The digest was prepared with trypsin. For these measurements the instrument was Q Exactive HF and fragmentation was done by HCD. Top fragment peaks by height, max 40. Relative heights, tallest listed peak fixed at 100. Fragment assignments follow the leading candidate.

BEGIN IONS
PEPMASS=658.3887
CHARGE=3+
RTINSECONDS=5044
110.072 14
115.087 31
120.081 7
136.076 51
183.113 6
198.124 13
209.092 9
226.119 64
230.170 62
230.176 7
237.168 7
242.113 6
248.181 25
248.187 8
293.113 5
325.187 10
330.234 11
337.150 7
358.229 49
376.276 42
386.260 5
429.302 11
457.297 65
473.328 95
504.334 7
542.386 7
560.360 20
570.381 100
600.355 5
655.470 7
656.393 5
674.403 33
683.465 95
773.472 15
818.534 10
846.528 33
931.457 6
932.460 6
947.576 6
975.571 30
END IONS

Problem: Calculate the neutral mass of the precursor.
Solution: Result 1972.144 Da; calc: (m/z − 1.00728) × 3.

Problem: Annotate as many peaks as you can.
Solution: b3 = 570.381 | b4 = 683.465 | y2 = 473.328 | b2 = 457.297 | int. PQ = 226.119 | intact tag = 230.170 | immonium Y = 136.076 | b1 = 358.229 | y1 = 376.276 | y4 = 674.403 | b5 = 846.528 | b6 = 975.571 | y3 = 560.360 | y5 = 773.472 | int. PQ-CO = 198.124 | a2 = 429.302 | a1 = 330.234 | a5 = 818.534 | int. PQV = 325.187 | a3 = 542.386 | a4 = 655.470 | y2++ = 237.168 | a6 = 947.576 | int. YE = 293.113 | y4-H2O = 656.393

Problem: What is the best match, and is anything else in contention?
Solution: (tmt)-QVLLYEPQVNSPK(tmt) - firm

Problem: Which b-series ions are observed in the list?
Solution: b1, b2, b3, b4, b5 and b6.

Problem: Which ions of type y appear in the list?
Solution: y1, y2, y3, y4 and y5.

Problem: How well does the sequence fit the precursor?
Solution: Computed m/z 658.3872, giving +2.2 ppm error.

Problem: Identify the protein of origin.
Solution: Cullin-5 (CUL5, Q93034), residues 646 to 658.